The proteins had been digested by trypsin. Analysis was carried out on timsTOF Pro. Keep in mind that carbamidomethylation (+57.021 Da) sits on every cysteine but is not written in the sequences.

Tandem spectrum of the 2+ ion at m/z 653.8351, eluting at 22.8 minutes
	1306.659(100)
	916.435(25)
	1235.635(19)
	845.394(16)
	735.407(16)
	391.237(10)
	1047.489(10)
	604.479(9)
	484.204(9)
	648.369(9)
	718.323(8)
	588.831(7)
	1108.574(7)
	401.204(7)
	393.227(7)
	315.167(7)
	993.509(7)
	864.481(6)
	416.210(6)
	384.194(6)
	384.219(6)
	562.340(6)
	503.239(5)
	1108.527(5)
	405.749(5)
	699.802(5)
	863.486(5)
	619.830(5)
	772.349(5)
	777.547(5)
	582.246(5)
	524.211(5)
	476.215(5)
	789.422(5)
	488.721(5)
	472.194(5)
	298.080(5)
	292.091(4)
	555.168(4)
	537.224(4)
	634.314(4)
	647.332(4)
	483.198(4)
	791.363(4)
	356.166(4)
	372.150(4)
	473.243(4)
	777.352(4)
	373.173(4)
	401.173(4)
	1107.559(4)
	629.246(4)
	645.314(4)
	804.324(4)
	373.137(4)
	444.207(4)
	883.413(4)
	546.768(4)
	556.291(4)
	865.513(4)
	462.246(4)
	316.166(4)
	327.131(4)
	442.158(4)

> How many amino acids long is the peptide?
12 amino acid residues.

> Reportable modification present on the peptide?
No, none to report.

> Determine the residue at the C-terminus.
K (lysine).

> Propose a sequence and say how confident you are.
- AKDEQSSVAMLK (confidence 98%)

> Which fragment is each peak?
391.24: y3; 648.37: y6; 735.41: y7; 1235.64: y11; 315.17: b3; 444.21: b4; 845.39: b8; 916.44: b9; 1047.49: b10; 645.31: precursor-NH3(2+); 1306.66: precursor; 316.17: internal-AML; 373.14: internal-DEQ; 373.17: internal-KDE

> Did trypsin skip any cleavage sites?
1 altogether: after K2.

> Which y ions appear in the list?
y3, y6, y7 and y11.